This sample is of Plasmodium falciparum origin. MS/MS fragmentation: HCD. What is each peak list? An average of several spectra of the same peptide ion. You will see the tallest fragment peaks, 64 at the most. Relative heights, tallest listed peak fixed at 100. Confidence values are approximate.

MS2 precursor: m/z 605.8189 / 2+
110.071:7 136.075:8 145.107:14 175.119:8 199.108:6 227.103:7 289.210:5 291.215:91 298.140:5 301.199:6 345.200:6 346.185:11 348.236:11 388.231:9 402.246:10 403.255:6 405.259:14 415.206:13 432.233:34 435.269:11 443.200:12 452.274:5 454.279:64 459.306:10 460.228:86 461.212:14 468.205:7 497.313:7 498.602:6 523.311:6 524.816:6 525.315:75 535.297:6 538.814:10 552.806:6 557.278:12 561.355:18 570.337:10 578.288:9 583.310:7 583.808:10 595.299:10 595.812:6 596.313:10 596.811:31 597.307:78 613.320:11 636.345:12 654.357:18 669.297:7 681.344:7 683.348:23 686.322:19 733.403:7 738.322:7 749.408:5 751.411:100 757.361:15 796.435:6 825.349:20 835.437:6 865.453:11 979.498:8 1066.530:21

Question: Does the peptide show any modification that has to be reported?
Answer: Yes, this peptide carries an iTRAQ 4-plex tag on the N-terminus and an iTRAQ 4-plex tag on K8.

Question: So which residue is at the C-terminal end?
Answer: K = lysine.

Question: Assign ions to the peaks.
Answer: 291.215 is y1; 454.279 is y2; 525.315 is y3; 654.357 is y4; 751.411 is y5; 865.453 is y6; 979.498 is y7; 346.185 is b2; 460.228 is b3; 557.278 is b4; 686.322 is b5; 757.361 is b6; 636.345 is y4-18; 733.403 is y5-18; 443.200 is b3-17; 669.297 is b5-17; 432.233 is a3; 596.811 is precursor-18(2+); 597.307 is precursor-17(2+); 199.108 is int. PE-28; 227.103 is int. PE; 298.140 is int. PEA; 136.075 is imm(Y); 145.107 is cleaved tag

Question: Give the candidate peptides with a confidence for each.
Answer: [+144.1021]-SNNPEAYK[+144.1021]
Confidence in the match: 0.99

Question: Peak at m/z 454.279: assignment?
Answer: The peak at m/z 454.279 belongs to y2, i.e. the last 2 residues (YK), charge 1+.

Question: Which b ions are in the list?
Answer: b2, b3, b4, b5 and b6.

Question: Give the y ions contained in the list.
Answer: y1, y2, y3, y4, y5, y6 and y7.